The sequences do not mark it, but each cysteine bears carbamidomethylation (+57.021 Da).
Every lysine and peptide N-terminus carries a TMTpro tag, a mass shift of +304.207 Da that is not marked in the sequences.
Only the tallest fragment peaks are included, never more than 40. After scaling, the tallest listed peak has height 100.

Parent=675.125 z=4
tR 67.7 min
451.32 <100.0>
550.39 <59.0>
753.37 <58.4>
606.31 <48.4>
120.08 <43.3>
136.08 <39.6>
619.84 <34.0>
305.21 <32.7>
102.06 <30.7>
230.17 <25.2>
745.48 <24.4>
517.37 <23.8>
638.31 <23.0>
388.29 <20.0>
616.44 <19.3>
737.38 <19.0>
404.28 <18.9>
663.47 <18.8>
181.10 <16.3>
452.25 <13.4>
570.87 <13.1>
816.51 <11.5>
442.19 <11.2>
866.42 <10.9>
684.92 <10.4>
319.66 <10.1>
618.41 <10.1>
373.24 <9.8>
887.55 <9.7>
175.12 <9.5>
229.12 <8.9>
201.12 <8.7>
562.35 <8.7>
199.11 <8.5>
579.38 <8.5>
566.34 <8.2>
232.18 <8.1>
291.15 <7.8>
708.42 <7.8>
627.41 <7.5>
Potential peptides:
#1 VIVEAALNTEDPQYQDKR (0.90)
Chemical formula: C106[13C]14H195N27[15N]4O38; Bonds covered: 8 of 17; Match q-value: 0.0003; Precursor neutral mass: 2696.471 Da
What each peak is:
451.32 <100.0> = unknown
550.39 <59.0> = unknown
753.37 <58.4> = unknown
606.31 <48.4> = unknown
120.08 <43.3> = unknown
136.08 <39.6> = Imm-Y
619.84 <34.0> = y7++
305.21 <32.7> = cleaved tag
102.06 <30.7> = Imm-E
230.17 <25.2> = unknown
745.48 <24.4> = b4
517.37 <23.8> = b2
638.31 <23.0> = unknown
388.29 <20.0> = unknown
616.44 <19.3> = b3
737.38 <19.0> = unknown
404.28 <18.9> = b1
663.47 <18.8> = unknown
181.10 <16.3> = unknown
452.25 <13.4> = unknown
570.87 <13.1> = unknown
816.51 <11.5> = b5
442.19 <11.2> = unknown
866.42 <10.9> = unknown
684.92 <10.4> = unknown
319.66 <10.1> = unknown
618.41 <10.1> = unknown
373.24 <9.8> = unknown
887.55 <9.7> = b6
175.12 <9.5> = y1
229.12 <8.9> = unknown
201.12 <8.7> = unknown
562.35 <8.7> = unknown
199.11 <8.5> = unknown
579.38 <8.5> = unknown
566.34 <8.2> = unknown
232.18 <8.1> = unknown
291.15 <7.8> = unknown
708.42 <7.8> = unknown
627.41 <7.5> = unknown
Probable co-eluting peptide: M[Oxidation]EGVESFDIDIKEQK/4 at m/z 674.87, with y1 at 451.32; y2 at 579.38; b3 at 638.31; y3 at 708.42; b4 at 737.38; b5 at 866.42

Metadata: The sample is from Arabidopsis thaliana. The protease used was trypsin. Peptides were fragmented with HCD and the spectra were recorded on Q Exactive HF.